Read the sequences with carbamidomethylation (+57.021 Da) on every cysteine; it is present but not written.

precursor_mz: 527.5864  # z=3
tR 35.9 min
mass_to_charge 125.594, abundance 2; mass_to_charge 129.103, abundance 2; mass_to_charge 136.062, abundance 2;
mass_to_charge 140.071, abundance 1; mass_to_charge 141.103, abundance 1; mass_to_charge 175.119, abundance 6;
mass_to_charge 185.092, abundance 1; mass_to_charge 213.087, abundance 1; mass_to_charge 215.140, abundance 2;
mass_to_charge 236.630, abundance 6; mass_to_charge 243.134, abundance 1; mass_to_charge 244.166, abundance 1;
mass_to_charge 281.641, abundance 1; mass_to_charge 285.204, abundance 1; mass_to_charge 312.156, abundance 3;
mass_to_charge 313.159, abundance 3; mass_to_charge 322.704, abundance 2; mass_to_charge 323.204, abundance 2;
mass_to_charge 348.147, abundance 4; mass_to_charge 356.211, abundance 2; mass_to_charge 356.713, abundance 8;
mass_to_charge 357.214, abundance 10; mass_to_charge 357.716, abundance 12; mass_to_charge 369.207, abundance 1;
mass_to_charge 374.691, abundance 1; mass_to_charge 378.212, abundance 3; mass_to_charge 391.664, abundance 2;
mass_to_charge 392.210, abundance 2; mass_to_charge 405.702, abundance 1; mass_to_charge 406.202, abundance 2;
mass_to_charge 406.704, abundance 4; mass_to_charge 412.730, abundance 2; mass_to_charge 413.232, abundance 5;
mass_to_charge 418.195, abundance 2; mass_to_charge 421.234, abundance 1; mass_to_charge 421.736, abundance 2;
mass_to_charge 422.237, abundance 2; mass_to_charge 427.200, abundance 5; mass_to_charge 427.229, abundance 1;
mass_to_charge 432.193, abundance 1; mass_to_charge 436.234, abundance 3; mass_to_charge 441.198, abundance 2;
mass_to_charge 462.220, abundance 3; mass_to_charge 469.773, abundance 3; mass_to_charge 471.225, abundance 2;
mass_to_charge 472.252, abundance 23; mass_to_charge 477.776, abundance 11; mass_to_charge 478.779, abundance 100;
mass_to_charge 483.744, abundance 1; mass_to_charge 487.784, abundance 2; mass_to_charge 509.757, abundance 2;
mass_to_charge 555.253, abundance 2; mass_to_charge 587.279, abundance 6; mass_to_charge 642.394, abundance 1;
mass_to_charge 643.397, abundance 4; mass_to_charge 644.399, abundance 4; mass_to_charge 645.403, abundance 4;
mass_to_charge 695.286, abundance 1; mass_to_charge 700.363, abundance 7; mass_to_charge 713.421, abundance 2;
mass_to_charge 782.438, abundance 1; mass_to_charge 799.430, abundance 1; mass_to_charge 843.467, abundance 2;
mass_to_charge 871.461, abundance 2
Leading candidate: RKS(ph)QDSVLDPAER (prob. 98%)
Mods: phosphorylation on S3
Elemental formula: C61H106N21O26P
Matched intensity: 21%
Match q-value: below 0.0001
Protein match: Microtubule-actin cross-linking factor 1, isoforms 1/2/3/4/5 (MACF1, Q9UPN3)
Position in protein: 55-67
Organism: Homo sapiens
Precursor neutral mass: 1579.737 Da
Stretches of unproven order: R1-K2, S3-D5, P10-E12
Peak identities:
ion	m/z
y4	472.252
y6	700.363
y5	587.279
y4++	236.630
y1	175.119
b5++	348.147
b9++	555.253
b7++	441.198
b6++	391.664
b7-H3PO4++	392.210
b2	285.204
b5	695.286
y7	799.430
b7-H2O++	432.193

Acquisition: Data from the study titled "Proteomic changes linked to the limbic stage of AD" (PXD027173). Species of origin: Homo sapiens. Conditions of this sample: material: brain tissue, entorhinal cortex; clinical group: Alzheimer's disease (Braak stage III-IV); extract: Fe(III)-IMAC phosphopeptide enrichment. Digest: trypsin. Acquisition: HCD on Q Exactive HF.